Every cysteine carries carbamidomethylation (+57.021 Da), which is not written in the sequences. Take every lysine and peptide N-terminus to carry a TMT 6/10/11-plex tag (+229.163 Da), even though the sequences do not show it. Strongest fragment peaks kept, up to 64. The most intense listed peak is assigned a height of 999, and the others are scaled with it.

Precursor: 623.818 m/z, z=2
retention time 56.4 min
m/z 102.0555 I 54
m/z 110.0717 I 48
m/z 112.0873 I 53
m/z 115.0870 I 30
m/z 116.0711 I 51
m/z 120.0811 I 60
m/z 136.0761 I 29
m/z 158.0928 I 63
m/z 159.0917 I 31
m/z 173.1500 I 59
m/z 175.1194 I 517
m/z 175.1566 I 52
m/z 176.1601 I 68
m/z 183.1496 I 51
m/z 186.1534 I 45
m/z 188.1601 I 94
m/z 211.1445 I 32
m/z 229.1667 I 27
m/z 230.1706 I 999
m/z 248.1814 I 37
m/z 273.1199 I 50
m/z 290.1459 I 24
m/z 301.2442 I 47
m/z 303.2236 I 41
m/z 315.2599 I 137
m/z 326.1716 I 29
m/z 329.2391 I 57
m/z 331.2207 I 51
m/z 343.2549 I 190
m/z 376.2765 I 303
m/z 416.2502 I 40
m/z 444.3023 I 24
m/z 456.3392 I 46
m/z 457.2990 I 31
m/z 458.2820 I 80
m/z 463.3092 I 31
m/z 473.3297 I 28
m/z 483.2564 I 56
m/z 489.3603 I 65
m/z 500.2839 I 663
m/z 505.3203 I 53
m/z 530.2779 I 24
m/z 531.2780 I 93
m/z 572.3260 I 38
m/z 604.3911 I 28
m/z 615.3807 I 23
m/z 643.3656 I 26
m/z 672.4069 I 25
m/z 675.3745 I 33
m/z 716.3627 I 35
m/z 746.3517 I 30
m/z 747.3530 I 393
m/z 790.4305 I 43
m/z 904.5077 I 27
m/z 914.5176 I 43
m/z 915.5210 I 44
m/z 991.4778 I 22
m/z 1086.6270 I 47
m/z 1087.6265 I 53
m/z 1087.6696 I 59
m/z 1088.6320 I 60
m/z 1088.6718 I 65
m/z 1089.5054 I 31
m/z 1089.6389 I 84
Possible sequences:
#1 WDTDPLDR - 95%
Mods: only the fixed ones | Formula: C52[13C]4H84N13[15N]O18 | Explained intensity: 53% | Backbone bonds with an ion: 5 of 7 | Source protein: Scinderin like b (scinlb, A0A669DXB4) | Species: Oreochromis niloticus | Precursor neutral mass: 1245.621 Da
Fragment annotation:
m/z 102.0555 I 54 "n/a"
m/z 110.0717 I 48 "n/a"
m/z 112.0873 I 53 "imm. R-17"
m/z 115.0870 I 30 "n/a"
m/z 116.0711 I 51 "n/a"
m/z 120.0811 I 60 "n/a"
m/z 136.0761 I 29 "n/a"
m/z 158.0928 I 63 "y1-17"
m/z 159.0917 I 31 "imm. W"
m/z 173.1500 I 59 "n/a"
m/z 175.1194 I 517 "y1"
m/z 175.1566 I 52 "n/a"
m/z 176.1601 I 68 "n/a"
m/z 183.1496 I 51 "n/a"
m/z 186.1534 I 45 "n/a"
m/z 188.1601 I 94 "n/a"
m/z 211.1445 I 32 "n/a"
m/z 229.1667 I 27 "n/a"
m/z 230.1706 I 999 "tag ion"
m/z 248.1814 I 37 "n/a"
m/z 273.1199 I 50 "y2-17"
m/z 290.1459 I 24 "y2"
m/z 301.2442 I 47 "n/a"
m/z 303.2236 I 41 "n/a"
m/z 315.2599 I 137 "n/a"
m/z 326.1716 I 29 "int. DPL"
m/z 329.2391 I 57 "n/a"
m/z 331.2207 I 51 "n/a"
m/z 343.2549 I 190 "n/a"
m/z 376.2765 I 303 "n/a"
m/z 416.2502 I 40 "b1"
m/z 444.3023 I 24 "n/a"
m/z 456.3392 I 46 "n/a"
m/z 457.2990 I 31 "n/a"
m/z 458.2820 I 80 "n/a"
m/z 463.3092 I 31 "n/a"
m/z 473.3297 I 28 "n/a"
m/z 483.2564 I 56 "y4-17"
m/z 489.3603 I 65 "n/a"
m/z 500.2839 I 663 "y4"
m/z 505.3203 I 53 "n/a"
m/z 530.2779 I 24 "n/a"
m/z 531.2780 I 93 "b2"
m/z 572.3260 I 38 "n/a"
m/z 604.3911 I 28 "n/a"
m/z 615.3807 I 23 "n/a"
m/z 643.3656 I 26 "n/a"
m/z 672.4069 I 25 "n/a"
m/z 675.3745 I 33 "n/a"
m/z 716.3627 I 35 "y6"
m/z 746.3517 I 30 "n/a"
m/z 747.3530 I 393 "b4"
m/z 790.4305 I 43 "n/a"
m/z 904.5077 I 27 "n/a"
m/z 914.5176 I 43 "n/a"
m/z 915.5210 I 44 "n/a"
m/z 991.4778 I 22 "n/a"
m/z 1086.6270 I 47 "n/a"
m/z 1087.6265 I 53 "n/a"
m/z 1087.6696 I 59 "n/a"
m/z 1088.6320 I 60 "n/a"
m/z 1088.6718 I 65 "n/a"
m/z 1089.5054 I 31 "n/a"
m/z 1089.6389 I 84 "n/a"

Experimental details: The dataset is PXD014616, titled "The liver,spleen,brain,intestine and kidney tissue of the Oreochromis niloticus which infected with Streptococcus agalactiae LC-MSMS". Origin (species): Oreochromis niloticus niloticus. Digestion enzyme: trypsin. The mass spectrometer used was Q Exactive, with HCD as the fragmentation method.